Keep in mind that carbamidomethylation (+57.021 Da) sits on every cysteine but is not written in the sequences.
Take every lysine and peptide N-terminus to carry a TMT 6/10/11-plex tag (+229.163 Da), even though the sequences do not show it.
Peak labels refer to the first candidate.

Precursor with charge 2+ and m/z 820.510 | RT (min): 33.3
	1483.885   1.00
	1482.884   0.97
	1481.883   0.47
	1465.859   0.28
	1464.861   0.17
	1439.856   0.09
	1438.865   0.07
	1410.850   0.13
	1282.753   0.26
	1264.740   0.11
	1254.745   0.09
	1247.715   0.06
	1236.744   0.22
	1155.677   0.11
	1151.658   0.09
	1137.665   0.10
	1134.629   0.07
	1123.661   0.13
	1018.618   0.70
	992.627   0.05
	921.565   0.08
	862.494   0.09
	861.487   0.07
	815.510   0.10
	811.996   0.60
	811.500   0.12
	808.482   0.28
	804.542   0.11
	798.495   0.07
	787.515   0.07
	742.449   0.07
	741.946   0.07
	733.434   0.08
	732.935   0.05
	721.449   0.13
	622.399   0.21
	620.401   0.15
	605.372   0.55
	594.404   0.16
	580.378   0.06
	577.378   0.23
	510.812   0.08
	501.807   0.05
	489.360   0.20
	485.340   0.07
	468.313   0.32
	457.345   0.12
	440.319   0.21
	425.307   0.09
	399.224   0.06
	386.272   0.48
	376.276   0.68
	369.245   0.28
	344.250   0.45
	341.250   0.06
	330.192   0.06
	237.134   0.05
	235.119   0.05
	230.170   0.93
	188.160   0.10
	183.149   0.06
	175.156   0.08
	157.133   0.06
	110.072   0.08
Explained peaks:
* 230.170 = whole tag
* 1018.618 = y7
* 376.276 = y1
* 811.996 = p-NH3²⁺
* 605.372 = b3-NH3
* 386.272 = b1
* 468.313 = b2-NH3
* 808.482 = y5
* 1236.744 = y9-H2O
* 622.399 = b3
* 489.360 = y2
* 594.404 = a3
* 620.401 = y3
* 721.449 = y4
* 1123.661 = a8
* 457.345 = a2
* 811.500 = p-H2O²⁺
* 1155.677 = y8
* 1264.740 = b9
* 1137.665 = y8-H2O
* 815.510 = b5-NH3
* 1151.658 = b8
* 1254.745 = y9
* 110.072 = imm H
* 921.565 = y6
* 510.812 = b7²⁺
* 485.340 = b2
* 1134.629 = b8-NH3
* 399.224 = PIST internal
* 1247.715 = b9-NH3
* 501.807 = b7-H2O²⁺
* 237.134 = VH internal
* 235.119 = HP internal
Assignment: RVHPISTMIK (almost certain)
Mods: only the fixed ones
Monoisotopic mass: 1639.0009 Da
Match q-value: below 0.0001
Protein's organism: Mus musculus

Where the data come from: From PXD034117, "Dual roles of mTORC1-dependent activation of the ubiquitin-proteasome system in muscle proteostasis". The sample derives from Mus musculus. Digestion of the proteins employed trypsin. Data acquired on Q Exactive HF.